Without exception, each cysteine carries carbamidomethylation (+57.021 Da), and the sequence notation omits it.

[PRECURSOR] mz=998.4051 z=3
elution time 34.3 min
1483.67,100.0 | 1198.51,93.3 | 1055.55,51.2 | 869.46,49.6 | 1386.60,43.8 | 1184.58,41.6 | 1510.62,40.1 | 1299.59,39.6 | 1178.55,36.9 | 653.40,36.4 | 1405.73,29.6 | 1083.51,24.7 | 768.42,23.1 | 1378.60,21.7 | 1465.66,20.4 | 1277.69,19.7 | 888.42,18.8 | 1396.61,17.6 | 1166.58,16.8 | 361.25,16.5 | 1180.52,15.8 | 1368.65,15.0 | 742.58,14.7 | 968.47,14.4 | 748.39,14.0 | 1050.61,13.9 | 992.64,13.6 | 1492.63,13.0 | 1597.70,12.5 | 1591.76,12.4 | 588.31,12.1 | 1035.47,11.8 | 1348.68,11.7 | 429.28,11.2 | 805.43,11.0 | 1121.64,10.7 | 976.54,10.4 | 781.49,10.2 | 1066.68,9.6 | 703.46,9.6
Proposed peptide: YFNADHGYDDPTNPSDEWTDYEWR, probability 99%
Elemental formula: C134H169N33O47
Calculated monoisotopic mass: 2992.1849 Da
Matched intensity: 77%
Backbone bonds with an ion: 15 of 23
Measured neutral mass: 2992.193 Da
Residues the ladder does not order: Y1-H6, P11-T12, Y21-E22, W23-R24
Ions assigned:
1483.67  y11
1198.51  b10
1055.55  y7
869.46  y6
1386.60  y10
1184.58  y8
1510.62  b13
1299.59  y9
653.40  y4
1083.51  b9
768.42  y5
1378.60  b12-H2O
1465.66  y11-H2O
1396.61  b12
1166.58  y8-H2O
361.25  y2
1180.52  b10-H2O
1368.65  y10-H2O
742.58  y11++
968.47  b8
748.39  b6
992.64  prec-H2O+++
1492.63  b13-H2O
1597.70  y12
805.43  b7

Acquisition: The protease here was trypsin. Note that the instrument was Orbitrap Fusion Lumos. Expect fragment mass errors of up to 0.5 m/z.